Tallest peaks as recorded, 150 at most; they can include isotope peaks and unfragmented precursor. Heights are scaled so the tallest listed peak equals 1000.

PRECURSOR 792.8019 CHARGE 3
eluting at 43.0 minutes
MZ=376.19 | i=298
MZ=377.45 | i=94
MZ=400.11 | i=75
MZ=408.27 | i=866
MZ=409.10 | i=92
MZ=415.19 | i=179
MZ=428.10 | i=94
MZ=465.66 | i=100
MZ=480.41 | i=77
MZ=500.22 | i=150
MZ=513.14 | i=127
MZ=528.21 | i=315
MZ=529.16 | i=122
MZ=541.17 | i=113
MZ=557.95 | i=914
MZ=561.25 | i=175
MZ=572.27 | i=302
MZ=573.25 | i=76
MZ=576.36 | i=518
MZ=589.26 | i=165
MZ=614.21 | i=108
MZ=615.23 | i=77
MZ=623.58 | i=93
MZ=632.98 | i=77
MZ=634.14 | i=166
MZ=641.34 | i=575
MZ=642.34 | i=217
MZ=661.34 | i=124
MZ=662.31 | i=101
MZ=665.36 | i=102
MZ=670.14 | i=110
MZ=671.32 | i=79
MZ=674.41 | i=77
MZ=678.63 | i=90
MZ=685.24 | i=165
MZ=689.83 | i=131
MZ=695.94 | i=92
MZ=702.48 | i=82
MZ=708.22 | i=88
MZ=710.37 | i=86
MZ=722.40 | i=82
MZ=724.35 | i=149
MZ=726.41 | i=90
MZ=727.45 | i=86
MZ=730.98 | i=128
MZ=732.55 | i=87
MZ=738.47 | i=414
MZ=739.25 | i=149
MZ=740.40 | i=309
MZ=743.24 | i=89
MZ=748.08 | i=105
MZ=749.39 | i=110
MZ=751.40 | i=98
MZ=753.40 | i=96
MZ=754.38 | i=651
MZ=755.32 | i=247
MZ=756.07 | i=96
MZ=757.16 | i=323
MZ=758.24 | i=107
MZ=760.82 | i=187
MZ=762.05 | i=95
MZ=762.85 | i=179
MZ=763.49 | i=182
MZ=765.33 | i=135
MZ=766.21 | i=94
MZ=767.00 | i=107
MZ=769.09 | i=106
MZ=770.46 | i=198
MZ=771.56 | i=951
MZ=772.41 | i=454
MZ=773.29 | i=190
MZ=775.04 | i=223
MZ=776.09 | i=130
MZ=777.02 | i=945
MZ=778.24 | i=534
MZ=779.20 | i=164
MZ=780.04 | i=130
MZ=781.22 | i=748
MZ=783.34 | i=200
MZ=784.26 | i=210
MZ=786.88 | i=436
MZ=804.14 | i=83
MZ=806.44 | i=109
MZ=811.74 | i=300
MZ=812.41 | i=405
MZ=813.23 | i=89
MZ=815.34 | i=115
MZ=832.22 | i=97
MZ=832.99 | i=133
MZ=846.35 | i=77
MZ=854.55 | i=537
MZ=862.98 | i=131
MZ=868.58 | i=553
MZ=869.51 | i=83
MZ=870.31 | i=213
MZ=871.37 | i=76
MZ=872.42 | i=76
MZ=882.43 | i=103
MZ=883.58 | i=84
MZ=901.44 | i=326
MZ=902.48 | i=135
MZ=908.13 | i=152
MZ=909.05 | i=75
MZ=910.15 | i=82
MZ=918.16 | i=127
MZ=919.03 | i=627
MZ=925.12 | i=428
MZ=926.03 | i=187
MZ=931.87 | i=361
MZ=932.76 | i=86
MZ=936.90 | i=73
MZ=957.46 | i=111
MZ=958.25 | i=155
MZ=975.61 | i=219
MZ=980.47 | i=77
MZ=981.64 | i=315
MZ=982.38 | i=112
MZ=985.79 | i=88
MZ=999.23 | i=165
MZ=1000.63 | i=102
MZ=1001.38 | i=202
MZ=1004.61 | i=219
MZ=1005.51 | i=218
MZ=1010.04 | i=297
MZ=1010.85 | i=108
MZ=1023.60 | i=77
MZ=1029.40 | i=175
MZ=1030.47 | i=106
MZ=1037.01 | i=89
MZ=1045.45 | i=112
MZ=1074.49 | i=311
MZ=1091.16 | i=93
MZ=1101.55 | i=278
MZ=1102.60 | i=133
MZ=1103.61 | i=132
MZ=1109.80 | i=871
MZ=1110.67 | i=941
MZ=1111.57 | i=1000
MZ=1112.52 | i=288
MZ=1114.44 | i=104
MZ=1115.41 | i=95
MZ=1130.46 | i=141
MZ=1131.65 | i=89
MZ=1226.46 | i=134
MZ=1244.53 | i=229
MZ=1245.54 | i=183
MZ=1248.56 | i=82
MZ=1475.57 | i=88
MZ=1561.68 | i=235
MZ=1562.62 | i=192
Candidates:
- [TMT6plex]-GQLLIFGATNW[Oxidation]DLIGRK[TMT6plex] [0.75]
- another sequence or form [0.25]
Interpreted peaks: 376.19 (y1) | 408.27 (y5^2) | 415.19 (b2) | 500.22 (a3) | 528.21 (b3) | 529.16 (b3 13C) | 589.26 (y3) | 641.34 (b4) | 642.34 (b4 13C) | 674.41 (y9^2) | 702.48 (y4) | 738.47 (y11^2) | 754.38 (b5) | 755.32 (b5 13C) | 781.22 (b12^2) | 786.88 (precursor-18^3) | 812.41 (y12^2) | 815.34 (y5) | 868.58 (y13^2) | 901.44 (b6) | 902.48 (b6 13C) | 925.12 (y14^2) | 981.64 (y15^2) | 1029.40 (b8) | 1030.47 (b8 13C) | 1045.45 (y16^2) | 1130.46 (b9) | 1131.65 (b9 13C) | 1244.53 (b10) | 1245.54 (b10 13C) | 1475.57 (y11) | 1561.68 (b12) | 1562.62 (b12 13C)

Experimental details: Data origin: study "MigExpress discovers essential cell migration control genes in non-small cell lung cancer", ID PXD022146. Source species: Homo sapiens. Conditions of this sample: material: cultured cells (cell lysate); medium: RPMI with 10% FBS. Enzymatic digestion was performed using trypsin. Fragment spectra were generated by CID and measured on Orbitrap Fusion Lumos. MS2 resolution: low (0.5 m/z tolerance).